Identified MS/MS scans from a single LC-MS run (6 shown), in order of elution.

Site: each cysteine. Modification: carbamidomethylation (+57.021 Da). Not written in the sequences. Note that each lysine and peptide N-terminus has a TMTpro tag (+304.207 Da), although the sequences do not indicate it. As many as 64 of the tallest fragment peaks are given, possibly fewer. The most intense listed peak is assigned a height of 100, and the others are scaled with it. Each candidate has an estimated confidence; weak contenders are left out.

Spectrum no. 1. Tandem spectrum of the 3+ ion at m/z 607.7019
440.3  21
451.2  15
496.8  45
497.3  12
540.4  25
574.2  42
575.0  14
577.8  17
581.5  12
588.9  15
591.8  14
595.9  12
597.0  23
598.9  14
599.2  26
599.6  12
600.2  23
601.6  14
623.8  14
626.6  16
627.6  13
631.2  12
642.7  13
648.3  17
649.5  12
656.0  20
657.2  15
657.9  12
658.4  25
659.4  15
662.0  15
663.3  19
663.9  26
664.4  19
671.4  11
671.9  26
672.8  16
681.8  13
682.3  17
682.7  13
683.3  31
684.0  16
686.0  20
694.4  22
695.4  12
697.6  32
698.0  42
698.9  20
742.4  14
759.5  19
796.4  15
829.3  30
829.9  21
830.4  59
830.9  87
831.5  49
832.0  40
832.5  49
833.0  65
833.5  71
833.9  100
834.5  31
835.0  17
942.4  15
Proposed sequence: KAALSMCK
Estimated confidence: probable
Precursor error: +0.3 ppm
Cleavages seen: 4 of 7
Marked peaks:
y1 +K	451.2
y3 +MC	742.4
y4 +S	829.3
y5 +L	942.4
b4²⁺	496.8
b5²⁺ +S	540.4
b7²⁺ +MC	686.0

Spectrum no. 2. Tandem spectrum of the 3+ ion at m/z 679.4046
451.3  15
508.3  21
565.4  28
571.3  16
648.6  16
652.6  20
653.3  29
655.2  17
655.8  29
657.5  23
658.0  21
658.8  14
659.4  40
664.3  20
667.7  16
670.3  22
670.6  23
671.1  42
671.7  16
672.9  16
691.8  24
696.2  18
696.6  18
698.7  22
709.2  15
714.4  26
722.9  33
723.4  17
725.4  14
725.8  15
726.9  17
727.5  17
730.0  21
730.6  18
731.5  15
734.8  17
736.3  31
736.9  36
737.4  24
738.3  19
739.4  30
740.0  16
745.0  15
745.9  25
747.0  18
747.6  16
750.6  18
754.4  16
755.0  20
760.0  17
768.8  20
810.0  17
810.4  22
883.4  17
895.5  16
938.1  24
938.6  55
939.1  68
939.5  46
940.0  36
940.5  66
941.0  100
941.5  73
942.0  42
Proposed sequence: LKYQGLCPPVPR
Estimated confidence: probable
Precursor error: +1.1 ppm
Cleavages seen: 4 of 11
Marked peaks:
y5	565.4
y6 +C	725.4
y8 +GL	895.5
y11²⁺ +KYQ	810.0
b7²⁺	736.3

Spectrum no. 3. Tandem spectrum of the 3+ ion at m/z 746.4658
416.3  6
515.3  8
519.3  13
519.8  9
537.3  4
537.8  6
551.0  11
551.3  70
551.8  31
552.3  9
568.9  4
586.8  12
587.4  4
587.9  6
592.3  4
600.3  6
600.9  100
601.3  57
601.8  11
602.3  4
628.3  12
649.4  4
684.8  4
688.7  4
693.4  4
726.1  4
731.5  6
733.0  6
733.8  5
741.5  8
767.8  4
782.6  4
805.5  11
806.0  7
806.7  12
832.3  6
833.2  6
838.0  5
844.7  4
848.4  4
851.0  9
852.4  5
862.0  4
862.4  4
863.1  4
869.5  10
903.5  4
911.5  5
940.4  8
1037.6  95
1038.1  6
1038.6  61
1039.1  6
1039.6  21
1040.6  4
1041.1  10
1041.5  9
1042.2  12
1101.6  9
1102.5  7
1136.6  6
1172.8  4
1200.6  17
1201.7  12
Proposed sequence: RLTVGAAQVPAQLLVGALR
Estimated confidence: secure
Precursor error: +2.3 ppm
Cleavages seen: 9 of 18
Marked peaks:
y5	515.3
y6 +L	628.3
y7 +L	741.5
y8 +Q	869.5
y9 +A	940.4
y10 +P	1037.6
y10²⁺	519.3
y11 +V	1136.6
y11²⁺	568.9
y17²⁺	832.3
b8	1101.6
b8²⁺	551.3
b9 +V	1200.6
b9²⁺	600.9
b10²⁺ +P	649.4
b11²⁺ +A	684.8
b13²⁺ +QL	805.5
b14²⁺ +L	862.0
b15²⁺ +V	911.5
b8+i	1102.5
b9+i	1201.7

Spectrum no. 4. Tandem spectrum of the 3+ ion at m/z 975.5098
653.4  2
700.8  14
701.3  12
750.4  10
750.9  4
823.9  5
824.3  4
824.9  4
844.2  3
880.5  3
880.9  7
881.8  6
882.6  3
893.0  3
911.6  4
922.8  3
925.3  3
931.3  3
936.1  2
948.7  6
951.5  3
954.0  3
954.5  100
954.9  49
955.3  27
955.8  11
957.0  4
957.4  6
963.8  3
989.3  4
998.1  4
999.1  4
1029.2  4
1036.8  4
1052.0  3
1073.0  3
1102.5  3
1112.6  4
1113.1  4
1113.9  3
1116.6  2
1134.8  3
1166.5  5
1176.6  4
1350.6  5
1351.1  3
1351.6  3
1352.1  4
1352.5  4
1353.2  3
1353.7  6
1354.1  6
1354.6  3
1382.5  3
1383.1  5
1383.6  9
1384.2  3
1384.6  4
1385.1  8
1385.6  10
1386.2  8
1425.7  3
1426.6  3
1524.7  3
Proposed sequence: NYAEAKDVFLGM[Oxidation]FLYEYAR
Estimated confidence: probable
Precursor error: +0.0 ppm
Cleavages seen: 4 of 18
Marked peaks:
y5	701.3
y11	1425.7
y12 +V	1524.7
b3 +NYA	653.4
b7²⁺	700.8
b8²⁺ +V	750.4
b7-NH3	1383.6
y11+i	1426.6

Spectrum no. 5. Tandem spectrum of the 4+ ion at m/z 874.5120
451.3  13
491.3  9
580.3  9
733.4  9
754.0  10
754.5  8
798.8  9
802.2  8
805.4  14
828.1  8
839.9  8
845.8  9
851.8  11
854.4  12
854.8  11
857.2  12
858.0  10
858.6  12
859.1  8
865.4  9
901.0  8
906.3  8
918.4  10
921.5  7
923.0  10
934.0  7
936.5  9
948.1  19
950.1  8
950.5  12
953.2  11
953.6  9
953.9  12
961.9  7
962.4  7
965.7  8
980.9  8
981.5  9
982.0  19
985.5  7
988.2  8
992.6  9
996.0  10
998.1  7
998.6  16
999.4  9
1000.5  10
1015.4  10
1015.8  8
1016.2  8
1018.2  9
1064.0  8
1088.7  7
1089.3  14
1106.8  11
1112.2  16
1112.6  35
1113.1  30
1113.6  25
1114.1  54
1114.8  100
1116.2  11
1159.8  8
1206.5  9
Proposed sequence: ADLEMQIENLKEELAYLKK
Estimated confidence: probable
Precursor error: -0.7 ppm
Cleavages seen: 5 of 18
Marked peaks:
y1 +K	451.3
y4 +YLK	1159.8
b2 +AD	491.3
b4 +LE	733.4
b6 +MQ	992.6

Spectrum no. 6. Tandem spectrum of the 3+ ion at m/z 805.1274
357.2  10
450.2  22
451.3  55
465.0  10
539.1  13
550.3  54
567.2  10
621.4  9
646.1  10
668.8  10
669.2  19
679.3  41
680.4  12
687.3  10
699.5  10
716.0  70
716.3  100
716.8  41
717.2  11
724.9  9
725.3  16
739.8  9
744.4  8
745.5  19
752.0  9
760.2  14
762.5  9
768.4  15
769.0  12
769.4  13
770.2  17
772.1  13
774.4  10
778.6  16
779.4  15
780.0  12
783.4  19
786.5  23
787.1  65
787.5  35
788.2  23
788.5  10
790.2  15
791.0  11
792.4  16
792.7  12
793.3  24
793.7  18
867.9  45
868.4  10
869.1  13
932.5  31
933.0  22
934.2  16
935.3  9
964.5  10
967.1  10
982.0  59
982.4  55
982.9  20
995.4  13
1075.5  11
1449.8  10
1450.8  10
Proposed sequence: VDIISWGCTITALEVK
Estimated confidence: probable
Precursor error: +0.8 ppm
Cleavages seen: 8 of 15
Marked peaks:
y1 +K	451.3
y2 +V	550.3
y3 +E	679.3
y4 +L	792.4
y6 +TA	964.5
b4	745.5
b7 +SWG	1075.5
b9²⁺ +CT	668.8
b10 +I	1449.8
b10²⁺	725.3
b13²⁺ +TAL	867.9
b14²⁺ +E	932.5
b15²⁺ +V	982.0
b10-H2O²⁺	716.3
y3+i	680.4
b10+i	1450.8

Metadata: Species sampled: Macaca mulatta. Sample conditions: run type: fraction series; material: seminal fluid; mixed conditions: pre-THC, moderate THC, heavy THC and post-discontinuation samples plus pooled reference. Peptides were generated by digestion with trypsin. Instrument | Orbitrap Fusion. Expect fragment mass errors of up to 0.5 m/z.